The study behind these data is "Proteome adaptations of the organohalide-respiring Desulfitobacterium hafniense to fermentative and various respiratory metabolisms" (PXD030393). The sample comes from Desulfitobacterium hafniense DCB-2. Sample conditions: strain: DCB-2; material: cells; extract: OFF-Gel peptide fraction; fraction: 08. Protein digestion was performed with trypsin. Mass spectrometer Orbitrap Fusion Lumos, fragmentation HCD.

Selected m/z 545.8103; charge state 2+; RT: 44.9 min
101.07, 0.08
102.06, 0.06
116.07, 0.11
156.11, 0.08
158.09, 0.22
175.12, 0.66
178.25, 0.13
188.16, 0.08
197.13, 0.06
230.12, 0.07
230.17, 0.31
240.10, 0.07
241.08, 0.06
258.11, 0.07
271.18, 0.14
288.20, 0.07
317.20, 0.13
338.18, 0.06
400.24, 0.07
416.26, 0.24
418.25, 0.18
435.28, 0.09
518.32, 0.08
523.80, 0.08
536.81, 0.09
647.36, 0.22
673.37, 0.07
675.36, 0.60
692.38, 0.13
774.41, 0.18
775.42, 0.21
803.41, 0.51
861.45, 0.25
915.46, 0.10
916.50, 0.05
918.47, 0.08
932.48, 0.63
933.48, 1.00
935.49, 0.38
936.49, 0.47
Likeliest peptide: [TMT6plex]-STQEQLR
Estimated confidence: very high
Next best: none found
Mods: a TMT 6/10/11-plex tag on the N-terminus
Calculated monoisotopic mass: 1089.5981 Da
Intensity explained: 54%
Bonds covered: 5 of 6
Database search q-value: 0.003
Measured neutral mass: 1089.606 Da
Specificity: one end was not made by the enzyme
Marked peaks:
101.07, 0.08 <Imm-Q>
102.06, 0.06 <Imm-E>
116.07, 0.11 <unknown>
156.11, 0.08 <unknown>
158.09, 0.22 <y1-NH3>
175.12, 0.66 <y1>
178.25, 0.13 <unknown>
188.16, 0.08 <unknown>
197.13, 0.06 <unknown>
230.12, 0.07 <internal-TQ>
230.17, 0.31 <intact tag>
240.10, 0.07 <internal-QE-H2O>
241.08, 0.06 <unknown>
258.11, 0.07 <internal-QE>
271.18, 0.14 <y2-NH3>
288.20, 0.07 <y2>
317.20, 0.13 <b1>
338.18, 0.06 <unknown>
400.24, 0.07 <b2-H2O>
416.26, 0.24 <y3>
418.25, 0.18 <b2>
435.28, 0.09 <unknown>
518.32, 0.08 <a3>
523.80, 0.08 <unknown>
536.81, 0.09 <parent-H2O^2>
647.36, 0.22 <a4>
673.37, 0.07 <y5>
675.36, 0.60 <b4>
692.38, 0.13 <unknown>
774.41, 0.18 <y6>
775.42, 0.21 <a5>
803.41, 0.51 <b5>
861.45, 0.25 <unknown>
915.46, 0.10 <unknown>
916.50, 0.05 <b6>
918.47, 0.08 <unknown>
932.48, 0.63 <unknown>
933.48, 1.00 <unknown>
935.49, 0.38 <unknown>
936.49, 0.47 <unknown>